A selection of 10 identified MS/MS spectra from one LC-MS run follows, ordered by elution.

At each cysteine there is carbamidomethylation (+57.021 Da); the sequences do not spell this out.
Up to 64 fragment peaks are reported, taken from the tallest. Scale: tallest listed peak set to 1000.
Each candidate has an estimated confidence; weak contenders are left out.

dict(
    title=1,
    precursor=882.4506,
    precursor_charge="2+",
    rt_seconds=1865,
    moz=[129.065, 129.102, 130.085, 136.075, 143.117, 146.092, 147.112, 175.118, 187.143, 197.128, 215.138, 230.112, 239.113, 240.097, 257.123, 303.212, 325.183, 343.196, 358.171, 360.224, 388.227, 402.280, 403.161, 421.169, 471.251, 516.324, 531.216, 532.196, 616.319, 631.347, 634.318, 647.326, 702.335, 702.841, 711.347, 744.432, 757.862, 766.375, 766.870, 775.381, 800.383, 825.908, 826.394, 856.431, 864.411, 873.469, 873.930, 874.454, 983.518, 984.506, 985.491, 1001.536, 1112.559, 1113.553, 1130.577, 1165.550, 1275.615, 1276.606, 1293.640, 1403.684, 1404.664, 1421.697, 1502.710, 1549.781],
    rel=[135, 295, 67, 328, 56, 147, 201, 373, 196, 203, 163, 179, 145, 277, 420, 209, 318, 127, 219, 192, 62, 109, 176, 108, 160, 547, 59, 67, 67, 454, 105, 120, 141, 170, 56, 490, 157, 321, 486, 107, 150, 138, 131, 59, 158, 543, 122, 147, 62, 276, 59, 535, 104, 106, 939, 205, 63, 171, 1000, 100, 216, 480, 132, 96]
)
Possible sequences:
- LTQQYEQELDNVRK | 0.99
Molecular formula: C75H122N22O27 | Precursor mass error: +0.9 ppm | Precursor neutral mass: 1762.887 Da
Marked peaks:
147.11: y1+
303.21: y2+
402.28: y3+
516.32: y4+
631.35: y5+
744.43: y6+
873.47: y7+
1001.54: y8+
1130.58: y9+
1293.64: y10+
647.33: y10++
1421.70: y11+
711.35: y11++
775.38: y12++
825.91: y13++
215.14: b2+
343.20: b3+
471.25: b4+
634.32: b5+
129.10: y1-H2O+
130.09: y1-NH3+
983.52: y8-H2O+
984.51: y8-NH3+
1112.56: y9-H2O+
1113.55: y9-NH3+
1275.62: y10-H2O+
1276.61: y10-NH3+
1403.68: y11-H2O+
1404.66: y11-NH3+
702.84: y11-NH3++
766.38: y12-H2O++
766.87: y12-NH3++
197.13: b2-H2O+
325.18: b3-H2O+
800.38: b13-H2O++
187.14: a2+
873.93: precursor-NH3++
230.11: int TQ
257.12: int QQ
358.17: int TQQ
403.16: int QYE-H2O
421.17: int QYE
136.08: imm(Y)

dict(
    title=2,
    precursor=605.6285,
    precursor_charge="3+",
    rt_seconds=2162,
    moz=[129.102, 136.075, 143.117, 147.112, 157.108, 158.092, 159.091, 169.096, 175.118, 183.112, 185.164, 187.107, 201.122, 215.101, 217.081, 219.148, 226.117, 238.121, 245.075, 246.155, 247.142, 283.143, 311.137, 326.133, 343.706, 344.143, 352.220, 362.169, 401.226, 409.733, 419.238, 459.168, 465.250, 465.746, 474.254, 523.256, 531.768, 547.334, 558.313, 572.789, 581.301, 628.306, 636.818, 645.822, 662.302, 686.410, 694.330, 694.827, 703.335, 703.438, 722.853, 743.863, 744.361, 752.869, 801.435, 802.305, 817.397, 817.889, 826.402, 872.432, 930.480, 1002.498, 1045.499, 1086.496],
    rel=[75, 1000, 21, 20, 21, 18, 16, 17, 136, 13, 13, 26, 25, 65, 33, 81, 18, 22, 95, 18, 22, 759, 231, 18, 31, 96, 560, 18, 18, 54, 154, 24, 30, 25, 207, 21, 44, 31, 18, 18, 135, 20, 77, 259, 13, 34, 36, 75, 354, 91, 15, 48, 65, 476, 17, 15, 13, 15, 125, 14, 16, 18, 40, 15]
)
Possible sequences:
- YFVDEVDEDKRPFR | 0.99
Molecular formula: C82H119N21O26 | Precursor mass error: +0.1 ppm | Precursor neutral mass: 1813.864 Da
Marked peaks:
175.12: y1+
419.24: y3+
703.44: y5+
352.22: y5++
409.73: y6++
474.25: y7++
531.77: y8++
581.30: y9++
645.82: y10++
703.34: y11++
752.87: y12++
826.40: y13++
311.14: b2+
157.11: y1-H2O+
158.09: y1-NH3+
401.23: y3-H2O+
558.31: y4-NH3+
686.41: y5-NH3+
343.71: y5-NH3++
801.44: y6-NH3+
930.48: y7-NH3+
465.25: y7-H2O++
1045.50: y8-NH3+
523.26: y8-NH3++
572.79: y9-NH3++
636.82: y10-H2O++
694.33: y11-H2O++
694.83: y11-NH3++
743.86: y12-H2O++
744.36: y12-NH3++
817.40: y13-H2O++
817.89: y13-NH3++
283.14: a2+
187.11: int VD-CO
215.10: int VD
217.08: int DE-CO
219.15: int FV-CO
245.08: int DE
247.14: int FV
326.13: int VDE-H2O
344.14: int VDE
362.17: int FVD
459.17: int DEVD
136.08: imm(Y)

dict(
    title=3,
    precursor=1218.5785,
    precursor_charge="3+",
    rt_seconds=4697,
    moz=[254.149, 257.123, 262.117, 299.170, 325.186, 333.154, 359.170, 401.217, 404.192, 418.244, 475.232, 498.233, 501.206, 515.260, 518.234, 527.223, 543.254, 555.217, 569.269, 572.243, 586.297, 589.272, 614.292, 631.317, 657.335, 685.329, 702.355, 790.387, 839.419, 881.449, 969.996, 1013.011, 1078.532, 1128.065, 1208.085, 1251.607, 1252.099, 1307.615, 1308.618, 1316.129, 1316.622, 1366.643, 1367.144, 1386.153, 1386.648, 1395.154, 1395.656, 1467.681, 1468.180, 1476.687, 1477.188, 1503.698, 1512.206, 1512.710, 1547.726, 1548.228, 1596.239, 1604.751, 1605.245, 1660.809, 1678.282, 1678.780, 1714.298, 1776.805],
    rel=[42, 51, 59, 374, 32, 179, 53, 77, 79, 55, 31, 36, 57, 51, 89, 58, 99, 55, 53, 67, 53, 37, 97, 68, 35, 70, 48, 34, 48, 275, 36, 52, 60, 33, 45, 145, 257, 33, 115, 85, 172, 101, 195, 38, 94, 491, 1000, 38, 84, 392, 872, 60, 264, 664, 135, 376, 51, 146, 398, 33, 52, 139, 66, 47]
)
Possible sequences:
- INAFNAAYGTESCVMSFIVNRPSNEPGFYLER | 0.99
Molecular formula: C162H241N43O50S2 | Precursor mass error: +1.6 ppm | Precursor neutral mass: 3652.714 Da
Marked peaks:
881.45: y7+
1308.62: y11+
839.42: y14++
1013.01: y17++
1078.53: y18++
1128.07: y19++
1208.09: y20++
1251.61: y21++
1316.13: y22++
1366.64: y23++
1395.15: y24++
1476.69: y25++
1512.21: y26++
1547.73: y27++
1604.75: y28++
1678.28: y29++
299.17: b3+
631.32: b6+
702.36: b7+
1660.81: y14-NH3+
1307.62: y22-NH3++
1386.15: y24-H2O++
1386.65: y24-NH3++
1467.68: y25-H2O++
1468.18: y25-NH3++
1503.70: y26-NH3++
1596.24: y28-NH3++
543.25: b5-NH3+
614.29: b6-NH3+
685.33: b7-NH3+
257.12: int NAA
333.15: int NAF
404.19: int AFNA
1252.10: y21++ isotope
1316.62: y22++ isotope
1367.14: y23++ isotope
1395.66: y24++ isotope
1477.19: y25++ isotope
1512.71: y26++ isotope
1548.23: y27++ isotope
1605.25: y28++ isotope
1678.78: y29++ isotope

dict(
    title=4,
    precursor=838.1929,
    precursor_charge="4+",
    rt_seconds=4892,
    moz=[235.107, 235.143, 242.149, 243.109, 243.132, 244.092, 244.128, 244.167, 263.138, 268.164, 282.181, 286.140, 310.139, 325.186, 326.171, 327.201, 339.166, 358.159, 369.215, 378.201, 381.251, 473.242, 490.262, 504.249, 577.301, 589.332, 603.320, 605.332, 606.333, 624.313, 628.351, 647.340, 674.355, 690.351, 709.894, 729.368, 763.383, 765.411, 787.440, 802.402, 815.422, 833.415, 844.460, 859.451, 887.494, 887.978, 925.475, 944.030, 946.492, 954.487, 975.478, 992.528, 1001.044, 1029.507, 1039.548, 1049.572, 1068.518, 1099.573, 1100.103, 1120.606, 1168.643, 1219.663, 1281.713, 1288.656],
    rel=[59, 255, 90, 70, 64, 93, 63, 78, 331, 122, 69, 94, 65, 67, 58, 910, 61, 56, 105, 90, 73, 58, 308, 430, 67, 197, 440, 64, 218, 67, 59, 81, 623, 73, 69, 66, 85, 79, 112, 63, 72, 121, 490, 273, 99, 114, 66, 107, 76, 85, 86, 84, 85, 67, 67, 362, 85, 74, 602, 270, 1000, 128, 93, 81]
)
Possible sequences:
- NLVYVVSGDSSENVLNALGHLPNLGLAVSNGAR | 0.90
Molecular formula: C145H237N43O48 | Precursor mass error: -0.0 ppm | Precursor neutral mass: 3348.742 Da
Marked peaks:
504.25: y5+
603.32: y6+
674.36: y7+
787.44: y8+
844.46: y9+
1168.64: y12+
1281.71: y13+
709.89: y14++
887.49: y18++
944.03: y19++
327.20: b3+
490.26: b4+
589.33: b5+
473.24: b4-NH3+
815.42: b8-NH3+
235.14: int VY-CO
242.15: int ALG
243.11: int NGA
244.09: int EN
244.13: int VSG
263.14: int VY
325.19: int LPN

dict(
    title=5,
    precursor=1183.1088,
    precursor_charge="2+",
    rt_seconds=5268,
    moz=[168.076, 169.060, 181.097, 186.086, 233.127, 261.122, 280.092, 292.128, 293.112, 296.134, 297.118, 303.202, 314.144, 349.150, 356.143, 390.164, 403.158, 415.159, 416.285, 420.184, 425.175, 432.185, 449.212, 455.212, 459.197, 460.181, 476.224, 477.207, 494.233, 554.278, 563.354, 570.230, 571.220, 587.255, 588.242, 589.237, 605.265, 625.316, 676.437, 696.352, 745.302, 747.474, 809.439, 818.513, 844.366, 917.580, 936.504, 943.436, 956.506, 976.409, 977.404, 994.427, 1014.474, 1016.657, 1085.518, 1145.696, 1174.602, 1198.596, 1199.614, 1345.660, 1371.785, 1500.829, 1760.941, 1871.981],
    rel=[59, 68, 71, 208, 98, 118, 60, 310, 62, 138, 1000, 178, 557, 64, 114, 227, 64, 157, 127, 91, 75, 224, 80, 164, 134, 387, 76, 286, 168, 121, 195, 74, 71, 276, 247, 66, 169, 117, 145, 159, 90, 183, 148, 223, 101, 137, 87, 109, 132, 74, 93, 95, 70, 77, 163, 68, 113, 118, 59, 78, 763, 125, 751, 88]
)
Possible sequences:
- QGQYQPYEPEEVVAALFIGVK | 0.99
Molecular formula: C110H165N25O33 | Precursor mass error: +1.2 ppm | Precursor neutral mass: 2364.203 Da
Marked peaks:
303.20: y3+
416.29: y4+
563.35: y5+
676.44: y6+
747.47: y7+
818.51: y8+
917.58: y9+
1016.66: y10+
1145.70: y11+
1371.79: y13+
1500.83: y14+
1760.94: y16+
186.09: b2+
314.14: b3+
477.21: b4+
605.27: b5+
994.43: b8+
1871.98: y17-NH3+
168.08: b2-H2O+
169.06: b2-NH3+
296.13: b3-H2O+
297.12: b3-NH3+
459.20: b4-H2O+
460.18: b4-NH3+
587.26: b5-H2O+
588.24: b5-NH3+
976.41: b8-H2O+
977.40: b8-NH3+
449.21: a4+
1174.60: precursor-NH3++
233.13: int PY-CO
261.12: int PY
292.13: int QY
293.11: int YE
349.15: int GQY
356.14: int EPE
390.16: int PYE
420.18: int QYQ
455.21: int PEEV
554.28: int PEEVV
625.32: int PEEVVA
745.30: int PYEPEE

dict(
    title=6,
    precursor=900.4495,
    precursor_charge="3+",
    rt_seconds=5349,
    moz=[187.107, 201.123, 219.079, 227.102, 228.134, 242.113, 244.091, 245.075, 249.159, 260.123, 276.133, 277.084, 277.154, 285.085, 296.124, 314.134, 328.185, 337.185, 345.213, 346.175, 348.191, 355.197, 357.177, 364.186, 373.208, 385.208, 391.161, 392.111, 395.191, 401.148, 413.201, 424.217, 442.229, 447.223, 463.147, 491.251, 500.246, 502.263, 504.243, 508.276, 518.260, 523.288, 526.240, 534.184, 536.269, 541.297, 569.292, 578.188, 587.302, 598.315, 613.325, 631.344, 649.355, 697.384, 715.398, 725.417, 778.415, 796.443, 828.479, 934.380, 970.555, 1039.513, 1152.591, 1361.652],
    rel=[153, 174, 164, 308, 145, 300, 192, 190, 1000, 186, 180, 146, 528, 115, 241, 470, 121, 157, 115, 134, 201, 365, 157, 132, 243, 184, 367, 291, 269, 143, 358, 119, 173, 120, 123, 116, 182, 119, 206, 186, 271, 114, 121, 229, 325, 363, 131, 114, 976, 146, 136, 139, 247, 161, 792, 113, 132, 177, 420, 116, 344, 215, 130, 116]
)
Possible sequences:
- YLSTALFQDLWDEM[Oxidation]AALKPESVGV | 0.90
Molecular formula: C123H187N27O39S | Precursor mass error: +2.5 ppm | Precursor neutral mass: 2698.327 Da
Marked peaks:
587.30: y6+
715.40: y7+
828.48: y8+
970.56: y10+
1361.65: y13+
277.15: b2+
364.19: b3+
536.27: b5+
649.36: b6+
1039.51: b9+
1152.59: b10+
569.29: y6-H2O+
697.38: y7-H2O+
346.18: b3-H2O+
447.22: b4-H2O+
518.26: b5-H2O+
631.34: b6-H2O+
778.42: b7-H2O+
249.16: a2+
508.28: a5+
187.11: int SV
201.12: int LS
219.08: int M[Oxidation]A
227.10: int PE
242.11: int STA-H2O
244.09: int QD
245.08: int DE
260.12: int STA
276.13: int FQ
277.08: int EM[Oxidation]
296.12: int PES-H2O
314.13: int PES
337.19: int KPE-H2O
355.20: int KPE
357.18: int QDL
373.21: int LSTA
391.16: int FQD
392.11: int DEM[Oxidation]
413.20: int PESV
442.23: int KPES
463.15: int DEM[Oxidation]A
504.24: int LFQD
578.19: int WDEM[Oxidation]

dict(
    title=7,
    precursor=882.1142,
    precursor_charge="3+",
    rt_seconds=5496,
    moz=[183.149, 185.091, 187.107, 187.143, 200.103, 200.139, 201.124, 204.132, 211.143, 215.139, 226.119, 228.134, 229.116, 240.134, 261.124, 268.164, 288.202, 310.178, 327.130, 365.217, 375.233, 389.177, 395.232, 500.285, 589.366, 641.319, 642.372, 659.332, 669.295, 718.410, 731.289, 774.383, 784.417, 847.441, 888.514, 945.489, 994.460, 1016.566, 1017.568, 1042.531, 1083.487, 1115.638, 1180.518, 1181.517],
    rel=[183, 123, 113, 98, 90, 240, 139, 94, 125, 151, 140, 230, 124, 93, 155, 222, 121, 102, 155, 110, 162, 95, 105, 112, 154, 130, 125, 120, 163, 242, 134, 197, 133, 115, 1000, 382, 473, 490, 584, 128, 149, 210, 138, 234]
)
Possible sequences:
- NLGGCLAPDNAWM[Oxidation]IVQGIETLSLR | 0.90
Molecular formula: C114H186N32O36S2 | Precursor mass error: +2.2 ppm | Precursor neutral mass: 2643.321 Da
Marked peaks:
288.20: y2+
375.23: y3+
589.37: y5+
718.41: y6+
888.51: y8+
1016.57: y9+
1115.64: y10+
228.13: b2+
1083.49: b11+
669.30: b7-NH3+
200.14: a2+
187.14: int TL-CO
201.12: int LS
215.14: int TL
261.12: int M[Oxidation]I
327.13: int PDN
1017.57: y9+ isotope

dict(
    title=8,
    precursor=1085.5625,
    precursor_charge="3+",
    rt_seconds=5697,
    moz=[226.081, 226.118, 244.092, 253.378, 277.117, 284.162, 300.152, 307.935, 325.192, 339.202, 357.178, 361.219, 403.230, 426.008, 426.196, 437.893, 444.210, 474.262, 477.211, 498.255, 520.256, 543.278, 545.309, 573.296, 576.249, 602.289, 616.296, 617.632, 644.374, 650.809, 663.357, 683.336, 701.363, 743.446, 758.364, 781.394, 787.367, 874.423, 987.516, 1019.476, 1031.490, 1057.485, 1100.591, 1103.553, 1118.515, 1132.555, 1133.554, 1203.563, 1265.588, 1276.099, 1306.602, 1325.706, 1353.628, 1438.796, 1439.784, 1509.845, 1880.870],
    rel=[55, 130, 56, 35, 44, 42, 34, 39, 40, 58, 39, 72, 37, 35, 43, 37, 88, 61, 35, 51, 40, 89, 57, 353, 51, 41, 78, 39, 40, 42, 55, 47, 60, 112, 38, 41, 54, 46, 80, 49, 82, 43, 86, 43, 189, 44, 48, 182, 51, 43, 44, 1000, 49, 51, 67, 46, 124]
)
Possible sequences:
- VTGADVPM[Oxidation]PYATVLENAALPQLEDVVAAVER | 0.90
Molecular formula: C143H232N36O48S | Precursor mass error: +3.6 ppm | Precursor neutral mass: 3253.666 Da
Marked peaks:
403.23: y3+
474.26: y4+
545.31: y5+
644.37: y6+
743.45: y7+
987.52: y9+
1100.59: y10+
1325.71: y12+
663.36: y12++
1438.80: y13+
1509.85: y14+
444.21: b5+
543.28: b6+
787.37: b8+
1118.52: b11+
426.20: b5-H2O+
226.08: int EN-H2O
226.12: int PQ
244.09: int EN
339.20: int LPQ
357.18: int LEN
576.25: int PM[Oxidation]PYA

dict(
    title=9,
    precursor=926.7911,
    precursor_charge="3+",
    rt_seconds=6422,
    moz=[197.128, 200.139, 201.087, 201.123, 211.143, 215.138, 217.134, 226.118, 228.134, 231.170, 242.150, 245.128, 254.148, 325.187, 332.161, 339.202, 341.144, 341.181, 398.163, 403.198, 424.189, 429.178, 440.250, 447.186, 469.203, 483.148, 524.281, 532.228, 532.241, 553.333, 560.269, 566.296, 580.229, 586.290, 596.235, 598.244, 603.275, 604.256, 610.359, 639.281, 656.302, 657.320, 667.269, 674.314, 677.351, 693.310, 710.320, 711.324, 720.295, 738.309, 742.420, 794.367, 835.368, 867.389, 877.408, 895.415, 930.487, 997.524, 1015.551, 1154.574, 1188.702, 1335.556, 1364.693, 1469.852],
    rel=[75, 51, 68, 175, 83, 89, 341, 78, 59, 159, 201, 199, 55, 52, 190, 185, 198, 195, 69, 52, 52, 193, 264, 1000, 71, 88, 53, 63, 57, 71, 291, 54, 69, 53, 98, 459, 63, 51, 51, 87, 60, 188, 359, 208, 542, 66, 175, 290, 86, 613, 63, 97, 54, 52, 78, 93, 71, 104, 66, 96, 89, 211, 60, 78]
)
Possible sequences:
- DGYM[Oxidation]LAAPGGEGAEITTIQPLPFSDLV | 0.90
Molecular formula: C124H192N28O42S | Precursor mass error: +1.6 ppm | Precursor neutral mass: 2777.351 Da
Marked peaks:
231.17: y2+
677.35: y6+
1015.55: y9+
483.15: b4+
596.24: b5+
667.27: b6+
738.31: b7+
835.37: b8+
1335.56: b14+
997.52: y9-H2O+
532.24: b5-CH4SO+
603.28: b6-CH4SO+
674.31: b7-CH4SO+
720.30: b7-H2O+
639.28: a6+
710.32: a7+
226.12: int APG
332.16: int M[Oxidation]LA
339.20: int IQP
341.14: int PGGE
398.16: int PGGEG
403.20: int M[Oxidation]LAA
424.19: int YM[Oxidation]L
440.25: int TIQP
447.19: int PFSD
469.20: int PGGEGA
560.27: int PFSDL
657.32: int PLPFSD

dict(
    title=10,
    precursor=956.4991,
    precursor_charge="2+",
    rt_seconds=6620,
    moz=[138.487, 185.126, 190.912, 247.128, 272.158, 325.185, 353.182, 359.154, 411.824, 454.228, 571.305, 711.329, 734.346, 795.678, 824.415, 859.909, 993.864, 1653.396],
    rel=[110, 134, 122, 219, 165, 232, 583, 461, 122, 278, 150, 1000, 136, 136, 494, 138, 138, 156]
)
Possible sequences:
- [Gln->pyro-Glu]-QAAVTQELLEIISGASALD | 0.90
Molecular formula: C83H138N20O31 | Precursor mass error: -0.0 ppm | Precursor neutral mass: 1910.984 Da
Marked peaks:
247.13: y2+
353.18: b4+
454.23: b5+
711.33: b7+
824.42: b8+
325.19: a4+
185.13: int AL
272.16: int AVT
359.15: int TQE

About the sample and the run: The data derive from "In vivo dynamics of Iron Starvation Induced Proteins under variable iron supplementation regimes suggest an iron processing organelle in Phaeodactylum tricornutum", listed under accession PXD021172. Source organism: Phaeodactylum tricornutum. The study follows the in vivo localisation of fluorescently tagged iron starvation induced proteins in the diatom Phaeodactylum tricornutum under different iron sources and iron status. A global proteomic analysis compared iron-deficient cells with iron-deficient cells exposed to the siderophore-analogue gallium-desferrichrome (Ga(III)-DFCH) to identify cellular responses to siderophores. Recorded for this sample: material: cells. Digestion protease: trypsin. Measured on Q Exactive Plus.